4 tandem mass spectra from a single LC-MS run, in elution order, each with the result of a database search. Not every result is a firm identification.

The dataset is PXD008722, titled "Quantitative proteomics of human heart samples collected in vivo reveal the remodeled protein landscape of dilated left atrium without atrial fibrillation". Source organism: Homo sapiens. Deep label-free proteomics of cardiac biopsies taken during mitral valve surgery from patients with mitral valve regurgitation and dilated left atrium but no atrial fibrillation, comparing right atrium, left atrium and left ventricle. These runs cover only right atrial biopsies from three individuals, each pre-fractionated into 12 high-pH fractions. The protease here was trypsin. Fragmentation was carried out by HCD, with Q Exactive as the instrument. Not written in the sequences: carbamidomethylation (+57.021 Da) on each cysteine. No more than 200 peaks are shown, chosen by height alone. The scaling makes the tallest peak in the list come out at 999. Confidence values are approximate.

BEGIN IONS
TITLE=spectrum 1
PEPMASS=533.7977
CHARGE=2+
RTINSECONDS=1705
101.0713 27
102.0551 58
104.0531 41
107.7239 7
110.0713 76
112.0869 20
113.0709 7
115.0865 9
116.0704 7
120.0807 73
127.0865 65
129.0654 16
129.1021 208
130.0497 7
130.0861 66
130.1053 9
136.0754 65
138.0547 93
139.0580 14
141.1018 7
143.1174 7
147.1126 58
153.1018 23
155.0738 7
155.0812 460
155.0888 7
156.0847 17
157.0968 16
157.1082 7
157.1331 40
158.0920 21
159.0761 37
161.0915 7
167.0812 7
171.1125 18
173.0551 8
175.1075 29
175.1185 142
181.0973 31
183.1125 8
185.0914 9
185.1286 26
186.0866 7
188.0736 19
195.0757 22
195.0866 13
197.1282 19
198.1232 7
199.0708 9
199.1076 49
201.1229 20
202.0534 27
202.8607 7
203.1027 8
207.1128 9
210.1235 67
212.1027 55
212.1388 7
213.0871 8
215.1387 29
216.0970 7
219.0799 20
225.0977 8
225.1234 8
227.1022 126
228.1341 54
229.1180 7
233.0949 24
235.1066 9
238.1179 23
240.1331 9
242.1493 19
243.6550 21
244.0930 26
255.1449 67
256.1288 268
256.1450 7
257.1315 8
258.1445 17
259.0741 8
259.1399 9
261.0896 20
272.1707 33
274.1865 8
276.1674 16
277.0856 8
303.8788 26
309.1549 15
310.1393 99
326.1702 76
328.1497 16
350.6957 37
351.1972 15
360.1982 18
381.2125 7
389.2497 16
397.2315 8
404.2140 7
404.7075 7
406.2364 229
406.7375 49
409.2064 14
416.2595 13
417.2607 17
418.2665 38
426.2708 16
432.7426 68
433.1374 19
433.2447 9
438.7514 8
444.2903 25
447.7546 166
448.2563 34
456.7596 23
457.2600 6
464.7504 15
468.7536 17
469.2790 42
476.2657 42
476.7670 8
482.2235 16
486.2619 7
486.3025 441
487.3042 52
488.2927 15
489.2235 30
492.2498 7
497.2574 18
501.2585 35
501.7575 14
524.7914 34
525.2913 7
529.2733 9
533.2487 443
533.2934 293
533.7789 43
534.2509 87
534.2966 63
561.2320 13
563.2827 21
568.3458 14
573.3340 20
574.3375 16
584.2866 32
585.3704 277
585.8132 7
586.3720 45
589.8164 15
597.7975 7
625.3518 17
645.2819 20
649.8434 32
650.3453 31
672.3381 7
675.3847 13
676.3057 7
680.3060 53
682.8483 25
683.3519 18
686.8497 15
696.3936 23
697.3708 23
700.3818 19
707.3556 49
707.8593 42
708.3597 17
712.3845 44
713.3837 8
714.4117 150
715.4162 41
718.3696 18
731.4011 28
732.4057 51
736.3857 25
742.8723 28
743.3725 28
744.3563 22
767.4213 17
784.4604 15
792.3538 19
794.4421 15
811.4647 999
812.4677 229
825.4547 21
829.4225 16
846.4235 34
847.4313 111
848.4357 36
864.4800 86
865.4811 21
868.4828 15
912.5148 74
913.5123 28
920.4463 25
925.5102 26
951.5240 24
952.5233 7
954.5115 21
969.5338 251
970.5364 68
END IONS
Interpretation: PGTPEVPLTR
Assignment confidence: near certain, 99%
Source protein: D-2-hydroxyglutarate dehydrogenase, mitochondrial (D2HGDH, Q8N465) | Stretches of unproven order: none
Fragment annotation: 811.4647 (y_7), 155.0812 (b_2), 486.3025 (y_4), 585.3704 (y_5), 256.1288 (b_3), 969.5338 (y_9), 406.2364 (y_7++), 812.4677 (y_7 13C), 447.7546 (y_8-H2O++), 714.4117 (y_6), 175.1185 (y_1), 227.1022 (internal PE), 310.1393 (internal TPE-H2O), 326.1702 (internal PEV), 912.5148 (y_8), 970.5364 (y_9 13C), 127.0865 (a_2), 102.0551 (imm. E), 228.1341 (a_3), 487.3042 (y_4 13C), 199.1076 (internal TP), 406.7375 (y_7++ 13C), 586.3720 (y_5 13C), 469.2790 (y_4-NH3), 476.2657 (y_9-H2O++), 715.4162 (y_6 13C), 159.0761 (internal GT), 524.7914 (prec-H2O++), 448.2563 (y_8-H2O++ 13C), 181.0973 (internal TP-H2O), 215.1387 (internal LT), 913.5123 (y_8 13C), 951.5240 (y_9-H2O), 456.7596 (y_8++), 238.1179 (b_3-H2O), 563.2827 (b_6-H2O), 158.0920 (y_1-NH3), 201.1229 (internal EV-CO), 112.0869 (imm. R-NH3), 197.1282 (internal VP), 171.1125 (internal TP-CO), 156.0847 (b_2 13C), 276.1674 (y_2), 389.2497 (y_3), 482.2235 (b_5), 328.1497 (internal TPE), 794.4421 (y_7-NH3), 568.3458 (y_5-NH3), 259.1399 (y_2-NH3), 257.1315 (b_3 13C), 397.2315 (y_7-H2O++), 476.7670 (y_9-H2O++ 13C), 157.1082 (y_1-H2O), 229.1180 (internal EV), 952.5233 (y_9-H2O 13C), 525.2913 (prec-H2O++ 13C), 457.2600 (y_8++ 13C)

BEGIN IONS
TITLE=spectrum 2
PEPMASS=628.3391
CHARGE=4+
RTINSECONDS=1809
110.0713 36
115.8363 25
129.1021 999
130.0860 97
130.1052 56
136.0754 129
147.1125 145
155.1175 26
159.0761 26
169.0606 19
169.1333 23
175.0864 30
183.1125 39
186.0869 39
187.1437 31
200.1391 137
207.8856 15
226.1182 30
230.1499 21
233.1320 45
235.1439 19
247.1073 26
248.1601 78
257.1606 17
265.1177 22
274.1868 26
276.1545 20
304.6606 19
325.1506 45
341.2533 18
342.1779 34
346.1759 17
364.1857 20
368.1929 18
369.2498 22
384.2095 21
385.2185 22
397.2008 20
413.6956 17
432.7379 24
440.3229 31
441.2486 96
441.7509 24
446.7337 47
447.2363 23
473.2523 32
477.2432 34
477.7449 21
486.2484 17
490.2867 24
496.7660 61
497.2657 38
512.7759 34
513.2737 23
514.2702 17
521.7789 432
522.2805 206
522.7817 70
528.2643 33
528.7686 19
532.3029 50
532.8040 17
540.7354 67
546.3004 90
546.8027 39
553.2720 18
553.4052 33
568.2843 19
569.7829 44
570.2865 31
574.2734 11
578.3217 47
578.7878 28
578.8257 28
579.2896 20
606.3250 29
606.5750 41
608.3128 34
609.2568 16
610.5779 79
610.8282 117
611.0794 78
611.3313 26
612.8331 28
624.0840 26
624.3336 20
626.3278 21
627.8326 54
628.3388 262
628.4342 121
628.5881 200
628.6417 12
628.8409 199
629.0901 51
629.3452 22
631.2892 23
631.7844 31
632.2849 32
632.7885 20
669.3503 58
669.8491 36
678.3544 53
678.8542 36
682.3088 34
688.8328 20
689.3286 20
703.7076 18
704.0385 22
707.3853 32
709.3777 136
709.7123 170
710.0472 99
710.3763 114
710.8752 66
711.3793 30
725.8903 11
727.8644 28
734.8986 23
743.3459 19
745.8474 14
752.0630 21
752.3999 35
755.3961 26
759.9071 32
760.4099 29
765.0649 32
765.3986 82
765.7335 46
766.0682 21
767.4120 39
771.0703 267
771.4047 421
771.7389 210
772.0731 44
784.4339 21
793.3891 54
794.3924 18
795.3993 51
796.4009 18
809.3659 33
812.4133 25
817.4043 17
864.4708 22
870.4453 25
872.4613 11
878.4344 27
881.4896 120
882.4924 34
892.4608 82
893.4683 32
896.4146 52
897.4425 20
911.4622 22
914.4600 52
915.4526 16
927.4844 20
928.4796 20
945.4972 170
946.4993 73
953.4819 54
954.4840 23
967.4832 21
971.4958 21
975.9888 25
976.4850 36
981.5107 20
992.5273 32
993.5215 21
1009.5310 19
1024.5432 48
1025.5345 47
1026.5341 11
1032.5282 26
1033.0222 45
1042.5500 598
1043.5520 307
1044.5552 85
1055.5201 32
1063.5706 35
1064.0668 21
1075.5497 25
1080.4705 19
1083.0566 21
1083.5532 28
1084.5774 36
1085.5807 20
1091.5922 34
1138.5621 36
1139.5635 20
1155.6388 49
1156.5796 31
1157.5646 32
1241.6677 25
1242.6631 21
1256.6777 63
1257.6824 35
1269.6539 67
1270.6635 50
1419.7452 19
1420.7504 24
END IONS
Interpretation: none found

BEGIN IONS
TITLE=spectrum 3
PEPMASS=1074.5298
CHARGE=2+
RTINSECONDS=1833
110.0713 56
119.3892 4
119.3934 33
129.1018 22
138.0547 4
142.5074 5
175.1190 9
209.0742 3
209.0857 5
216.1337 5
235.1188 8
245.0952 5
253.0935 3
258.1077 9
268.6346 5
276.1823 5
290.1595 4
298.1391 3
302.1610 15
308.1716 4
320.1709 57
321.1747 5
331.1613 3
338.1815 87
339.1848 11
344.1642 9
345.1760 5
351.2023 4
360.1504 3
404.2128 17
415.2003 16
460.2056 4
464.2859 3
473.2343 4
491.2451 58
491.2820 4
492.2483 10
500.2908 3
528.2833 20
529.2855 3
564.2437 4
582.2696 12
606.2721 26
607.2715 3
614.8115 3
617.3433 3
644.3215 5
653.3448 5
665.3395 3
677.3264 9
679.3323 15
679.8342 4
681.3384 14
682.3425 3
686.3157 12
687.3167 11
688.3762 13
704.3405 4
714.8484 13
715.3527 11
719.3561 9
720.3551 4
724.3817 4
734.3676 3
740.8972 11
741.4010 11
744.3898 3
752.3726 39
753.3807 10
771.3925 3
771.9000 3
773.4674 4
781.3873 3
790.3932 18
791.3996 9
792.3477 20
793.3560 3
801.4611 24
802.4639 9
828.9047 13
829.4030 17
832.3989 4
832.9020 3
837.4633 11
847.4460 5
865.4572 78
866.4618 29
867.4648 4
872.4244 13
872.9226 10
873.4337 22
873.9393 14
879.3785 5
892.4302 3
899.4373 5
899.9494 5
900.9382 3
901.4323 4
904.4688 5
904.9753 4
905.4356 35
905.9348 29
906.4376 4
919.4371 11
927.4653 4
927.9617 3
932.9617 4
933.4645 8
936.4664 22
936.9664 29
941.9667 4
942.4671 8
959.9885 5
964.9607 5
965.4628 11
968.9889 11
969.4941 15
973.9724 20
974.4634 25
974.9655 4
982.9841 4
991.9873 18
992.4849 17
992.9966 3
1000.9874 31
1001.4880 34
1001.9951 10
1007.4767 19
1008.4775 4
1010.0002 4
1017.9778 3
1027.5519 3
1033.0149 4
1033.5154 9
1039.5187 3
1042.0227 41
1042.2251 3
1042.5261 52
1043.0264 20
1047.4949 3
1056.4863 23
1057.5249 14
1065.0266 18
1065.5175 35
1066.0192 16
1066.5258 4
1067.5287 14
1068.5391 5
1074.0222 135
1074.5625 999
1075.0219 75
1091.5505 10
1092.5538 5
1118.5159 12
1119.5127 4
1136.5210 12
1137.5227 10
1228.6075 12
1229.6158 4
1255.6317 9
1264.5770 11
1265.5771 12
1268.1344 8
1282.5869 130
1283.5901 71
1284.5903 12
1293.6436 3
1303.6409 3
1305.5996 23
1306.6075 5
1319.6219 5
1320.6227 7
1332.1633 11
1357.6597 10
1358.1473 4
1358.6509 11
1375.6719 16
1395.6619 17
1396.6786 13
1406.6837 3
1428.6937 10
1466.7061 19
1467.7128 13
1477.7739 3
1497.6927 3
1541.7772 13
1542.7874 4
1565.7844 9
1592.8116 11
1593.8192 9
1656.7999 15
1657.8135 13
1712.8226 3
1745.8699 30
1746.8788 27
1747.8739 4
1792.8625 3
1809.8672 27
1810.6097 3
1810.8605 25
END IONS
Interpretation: LSHPM[+15.9949]VAIPEHEALDSKEQ at M+1
Assignment confidence: very likely, 90%
Other contenders: LSHP[+15.9949]MVAIPEHEALDSKEQ at M+1 [long shot, 5%]
Source protein: Muscular LMNA-interacting protein (MLIP, Q5VWP3) | Stretches of unproven order: L1-S2, P9-E10
Fragment annotation (top candidate): 1074.0222 (prec++), 1282.5869 (y_11), 338.1815 (b_3), 865.4572 (b_8), 1283.5901 (y_11 13C), 491.2451 (y_4), 320.1709 (b_3-H2O), 110.0713 (imm. H), 1042.5261 (prec-CH4SO++ 13C), 1042.0227 (prec-CH4SO++), 752.3726 (b_7), 905.4356 (y_16++), 1065.5175 (prec-NH3++), 1001.4880 (b_18++ 13C), 1000.9874 (b_18++), 1745.8699 (y_16-CH4SO), 905.9348 (y_16++ 13C), 866.4618 (b_8 13C), 936.9664 (b_17++ 13C), 1746.8788 (y_16-CH4SO 13C), 1809.8672 (y_16), 606.2721 (y_5), 1810.8605 (y_16 13C), 801.4611 (b_8-CH4SO), 1056.4863 (y_9), 936.4664 (b_17++), 873.4337 (y_16-CH4SO++), 1043.0264 (prec-CH4SO++ 13C2), 528.2833 (internal PM[+15.9949]VAI), 973.9724 (y_17++), 1466.7061 (y_13), 991.9873 (b_18-H2O++), 790.3932 (y_7), 1065.0266 (prec-H2O++), 1395.6619 (y_12), 992.4849 (b_18-H2O++ 13C), 829.4030 (b_15++ 13C), 404.2128 (y_3), 415.2003 (internal PM[+15.9949]VA), 1066.0192 (prec-NH3++ 13C), 1656.7999 (b_15), 679.3323 (b_12++), 681.3384 (b_6), 873.9393 (y_16-CH4SO++ 13C), 1541.7772 (b_14), 1467.7128 (y_13 13C), 872.4244 (b_16++), 714.8484 (b_13++), 1657.8135 (b_15 13C), 688.3762 (b_7-CH4SO), 828.9047 (b_15++), 582.2696 (b_5), 1228.6075 (b_11), 1265.5771 (y_11-H2O 13C), 1284.5903 (y_11 13C2), 837.4633 (a_8), 339.1848 (b_3 13C), 715.3527 (b_13++ 13C), 919.4371 (y_8), 965.4628 (y_17-H2O++ 13C), 1264.5770 (y_11-H2O), 1592.8116 (b_15-CH4SO), 1091.5505 (b_10), 872.9226 (b_16++ 13C), 1001.9951 (b_18++ 13C2), 1428.6937 (b_13), 1357.6597 (b_12), 753.3807 (b_7 13C), 492.2483 (y_4 13C), 719.3561 (y_6), 1593.8192 (b_15-CH4SO 13C), 791.3996 (y_7 13C), 677.3264 (internal PEHEAL), 258.1077 (y_2-H2O), 344.1642 (internal PM[+15.9949]V), 802.4639 (b_8-CH4SO 13C), 1565.7844 (y_14), 942.4671 (y_17-CH4SO++ 13C), 235.1188 (internal HP), 653.3448 (a_6), 964.9607 (y_17-H2O++), 245.0952 (internal PM[+15.9949]), 216.1337 (internal SK), 345.1760 (internal SKE), 1092.5538 (b_10 13C), 321.1747 (b_3-H2O 13C), 847.4460 (b_8-H2O), 564.2437 (internal PEHEA), 906.4376 (y_16++ 13C2), 867.4648 (b_8 13C2), 927.4653 (b_17-H2O++), 724.3817 (a_7), 1066.5258 (prec-NH3++ 13C2), 941.9667 (y_17-CH4SO++), 901.4323 (y_8-H2O), 720.3551 (y_6 13C), 1229.6158 (b_11 13C), 1542.7874 (b_14 13C), 460.2056 (internal DSKE), 679.8342 (b_12++ 13C), 1747.8739 (y_16-CH4SO 13C2), 473.2343 (y_4-H2O), 1027.5519 (b_10-CH4SO), 614.8115 (b_11++), 617.3433 (b_6-CH4SO), 1477.7739 (b_14-CH4SO), 331.1613 (internal DSK), 771.9000 (b_14++ 13C), 682.3425 (b_6 13C), 607.2715 (y_5 13C), 771.3925 (b_14++), 927.9617 (b_17-H2O++ 13C), 529.2855 (internal PM[+15.9949]VAI 13C), 734.3676 (b_7-H2O), 1712.8226 (y_15)

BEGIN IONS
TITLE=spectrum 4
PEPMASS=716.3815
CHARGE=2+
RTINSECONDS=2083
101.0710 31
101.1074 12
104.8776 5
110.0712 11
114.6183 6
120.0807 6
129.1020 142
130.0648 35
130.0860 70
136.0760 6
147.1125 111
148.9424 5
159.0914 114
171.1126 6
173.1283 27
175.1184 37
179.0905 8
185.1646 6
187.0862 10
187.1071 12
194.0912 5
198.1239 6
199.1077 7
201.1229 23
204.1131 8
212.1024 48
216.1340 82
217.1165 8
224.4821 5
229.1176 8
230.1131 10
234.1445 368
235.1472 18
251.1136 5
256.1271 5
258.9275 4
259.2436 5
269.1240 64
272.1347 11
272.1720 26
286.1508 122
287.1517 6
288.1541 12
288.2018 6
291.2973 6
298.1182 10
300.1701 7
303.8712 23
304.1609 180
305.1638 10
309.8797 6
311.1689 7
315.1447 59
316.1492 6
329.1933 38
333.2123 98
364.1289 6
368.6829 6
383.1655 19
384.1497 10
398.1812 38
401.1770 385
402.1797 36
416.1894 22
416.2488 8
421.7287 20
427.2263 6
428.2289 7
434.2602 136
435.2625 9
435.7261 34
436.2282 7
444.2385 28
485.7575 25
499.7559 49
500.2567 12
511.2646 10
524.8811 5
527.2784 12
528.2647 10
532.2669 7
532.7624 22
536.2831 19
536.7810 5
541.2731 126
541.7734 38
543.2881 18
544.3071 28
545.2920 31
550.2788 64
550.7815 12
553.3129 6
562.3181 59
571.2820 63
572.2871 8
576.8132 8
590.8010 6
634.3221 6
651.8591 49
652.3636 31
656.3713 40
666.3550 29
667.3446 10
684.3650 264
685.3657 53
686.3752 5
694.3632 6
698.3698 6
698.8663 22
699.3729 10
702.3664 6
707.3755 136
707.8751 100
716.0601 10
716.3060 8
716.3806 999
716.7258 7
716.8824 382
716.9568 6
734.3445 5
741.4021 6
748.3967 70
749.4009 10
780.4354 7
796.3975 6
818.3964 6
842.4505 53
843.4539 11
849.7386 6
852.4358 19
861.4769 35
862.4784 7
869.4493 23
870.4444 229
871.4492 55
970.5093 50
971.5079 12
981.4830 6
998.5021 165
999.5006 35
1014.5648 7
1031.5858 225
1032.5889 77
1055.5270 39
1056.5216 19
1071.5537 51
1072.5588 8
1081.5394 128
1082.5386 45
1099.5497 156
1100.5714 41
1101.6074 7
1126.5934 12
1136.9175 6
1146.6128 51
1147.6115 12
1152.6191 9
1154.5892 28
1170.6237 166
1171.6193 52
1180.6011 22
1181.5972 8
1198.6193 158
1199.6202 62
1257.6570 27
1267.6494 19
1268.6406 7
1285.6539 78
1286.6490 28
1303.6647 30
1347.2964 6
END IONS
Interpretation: ERN[+0.9840]GILWQTVSK
Assignment confidence: near certain, 99%
Source protein: Titin (TTN, Q8WZ42) | Stretches of unproven order: G4-I5
Fragment annotation: 716.3806 (prec++), 401.1770 (b_3), 716.8824 (prec++ 13C), 234.1445 (y_2), 684.3650 (b_6), 870.4444 (b_7), 1031.5858 (y_9), 1170.6237 (a_10), 998.5021 (b_8), 1198.6193 (b_10), 1099.5497 (b_9), 129.1020 (y_1-H2O), 434.2602 (y_4), 707.3755 (prec-H2O++), 1081.5394 (b_9-H2O), 541.2731 (b_9-H2O++), 286.1508 (b_2), 159.0914 (imm. W), 147.1125 (y_1), 707.8751 (prec-H2O++ 13C), 333.2123 (y_3), 216.1340 (y_2-H2O), 1285.6539 (b_11), 1032.5889 (y_9 13C), 748.3967 (y_6), 130.0860 (y_1-NH3), 550.2788 (b_9++), 269.1240 (b_2-NH3), 571.2820 (b_5), 1199.6202 (b_10 13C), 562.3181 (y_5), 315.1447 (internal WQ), 871.4492 (b_7 13C), 842.4505 (a_7), 685.3657 (b_6 13C), 1171.6193 (a_10 13C), 1071.5537 (a_9), 1146.6128 (y_10), 970.5093 (a_8), 651.8591 (y_11++), 499.7559 (b_8++), 212.1024 (internal QT-H2O), 1082.5386 (b_9-H2O 13C), 656.3713 (a_6), 398.1812 (internal WQT-H2O), 541.7734 (b_9-H2O++ 13C), 402.1797 (b_3 13C), 861.4769 (y_7), 999.5006 (b_8 13C), 435.7261 (b_7++), 545.2920 (y_5-NH3), 101.0710 (imm. Q), 652.3636 (y_11++ 13C), 666.3550 (b_6-H2O), 544.3071 (y_5-H2O), 1286.6490 (b_11 13C), 1257.6570 (a_11), 173.1283 (internal TV-CO), 201.1229 (internal TV), 1180.6011 (b_10-H2O), 416.1894 (internal WQT), 852.4358 (b_7-H2O), 383.1655 (b_3-H2O), 1267.6494 (b_11-H2O), 235.1472 (y_2 13C), 543.2881 (a_5), 971.5079 (a_8 13C), 101.1074 (imm. K), 288.1541 (internal TVS), 187.1071 (internal VS), 550.7815 (b_9++ 13C), 1147.6115 (y_10 13C), 500.2567 (b_8++ 13C), 843.4539 (a_7 13C), 272.1347 (internal RN[+0.9840]), 230.1131 (internal QT), 384.1497 (b_3-NH3), 749.4009 (y_6 13C), 667.3446 (b_6-NH3), 435.2625 (y_4 13C), 572.2871 (b_5 13C), 1072.5588 (a_9 13C), 416.2488 (y_4-H2O), 1181.5972 (b_10-H2O 13C), 217.1165 (y_2-NH3), 1014.5648 (y_9-NH3), 300.1701 (internal LW), 436.2282 (b_7++ 13C), 862.4784 (y_7 13C), 428.2289 (internal LWQ), 171.1126 (internal GI), 316.1492 (internal WQ 13C), 981.4830 (b_8-NH3), 287.1517 (internal WQ-CO), 634.3221 (b_11-H2O++), 686.3752 (b_6 13C2)